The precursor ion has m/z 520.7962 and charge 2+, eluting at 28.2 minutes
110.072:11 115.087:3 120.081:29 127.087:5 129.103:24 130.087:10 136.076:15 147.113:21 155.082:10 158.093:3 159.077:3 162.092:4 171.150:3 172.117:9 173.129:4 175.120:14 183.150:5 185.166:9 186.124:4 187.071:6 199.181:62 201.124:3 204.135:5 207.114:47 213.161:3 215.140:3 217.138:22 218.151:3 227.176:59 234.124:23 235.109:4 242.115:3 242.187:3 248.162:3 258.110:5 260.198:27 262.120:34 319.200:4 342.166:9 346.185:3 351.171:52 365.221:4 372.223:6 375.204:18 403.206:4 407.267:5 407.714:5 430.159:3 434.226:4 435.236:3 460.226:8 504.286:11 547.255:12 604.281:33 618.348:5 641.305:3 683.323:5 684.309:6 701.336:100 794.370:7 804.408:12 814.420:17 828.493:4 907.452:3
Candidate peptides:
- LILPGSGGGGGR	0.99
PTMs: none | Calculated monoisotopic mass: 1039.5774 Da | Explained intensity: 48% | Bonds covered: 8 of 11 | Precursor neutral mass: 1039.578 Da
Explained peaks: 127.087: internal PG-CO; 155.082: internal PG; 158.093: y1-NH3; 175.120: y1; 199.181: a2; 227.176: b2; 242.115: internal PGS; 342.166: y9-H2O 2+; 346.185: y4; 351.171: y9 2+; 403.206: y5; 407.714: y10 2+; 460.226: y6; 547.255: y7; 604.281: y8; 683.323: y9-H2O; 684.309: y9-NH3; 701.336: y9; 814.420: y10

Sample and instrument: Protein cleavage by trypsin. Dissociation method: HCD.